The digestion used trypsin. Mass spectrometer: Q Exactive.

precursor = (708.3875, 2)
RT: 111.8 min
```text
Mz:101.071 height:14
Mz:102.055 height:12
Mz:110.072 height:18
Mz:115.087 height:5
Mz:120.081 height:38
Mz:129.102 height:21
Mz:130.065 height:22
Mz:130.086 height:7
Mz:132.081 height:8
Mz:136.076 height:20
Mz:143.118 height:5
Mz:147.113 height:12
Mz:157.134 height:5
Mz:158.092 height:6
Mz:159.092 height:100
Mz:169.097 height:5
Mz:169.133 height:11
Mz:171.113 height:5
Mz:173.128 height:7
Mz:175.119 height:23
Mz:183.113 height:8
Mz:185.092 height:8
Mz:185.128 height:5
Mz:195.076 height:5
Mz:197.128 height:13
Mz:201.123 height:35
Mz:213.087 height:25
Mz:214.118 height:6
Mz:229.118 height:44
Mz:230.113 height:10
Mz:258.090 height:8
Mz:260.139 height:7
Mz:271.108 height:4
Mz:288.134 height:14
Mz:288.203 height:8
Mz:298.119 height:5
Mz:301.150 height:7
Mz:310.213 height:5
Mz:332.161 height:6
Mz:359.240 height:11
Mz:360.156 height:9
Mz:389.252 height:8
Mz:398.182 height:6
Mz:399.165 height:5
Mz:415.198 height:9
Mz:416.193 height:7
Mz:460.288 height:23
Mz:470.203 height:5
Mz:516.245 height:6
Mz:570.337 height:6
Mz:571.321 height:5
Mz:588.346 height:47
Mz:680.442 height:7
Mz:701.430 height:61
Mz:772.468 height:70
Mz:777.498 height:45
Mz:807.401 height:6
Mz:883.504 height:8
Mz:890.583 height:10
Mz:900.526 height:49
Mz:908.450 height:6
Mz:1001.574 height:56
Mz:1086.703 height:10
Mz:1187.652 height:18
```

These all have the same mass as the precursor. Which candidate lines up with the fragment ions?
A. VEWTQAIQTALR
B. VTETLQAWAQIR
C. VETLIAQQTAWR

Best fit: A
Ion matches (b and y): 13 for A, 3 for B and 4 for C.

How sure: 0.99
Annotation: imm. W = 159.092, y7+ = 772.468, y6+ = 701.430, y9+ = 1001.574, y8+ = 900.526, y5+ = 588.346, b2+ = 229.118, a2+ = 201.123, y4+ = 460.288, y1+ = 175.119, y10+ = 1187.652, int WT = 288.134, imm. Q = 101.071, imm. E = 102.055, y3+ = 359.240, int TQ = 230.113, b3+ = 415.198, y8-NH3+ = 883.504, y2+ = 288.203, int TQA = 301.150, int WTQ = 416.193, int WT-CO = 260.139, b4+ = 516.245, int WTQ-H2O = 398.182, y5-H2O+ = 570.337, y1-NH3+ = 158.092, y5-NH3+ = 571.321, int AI-CO = 157.134, int AI = 185.128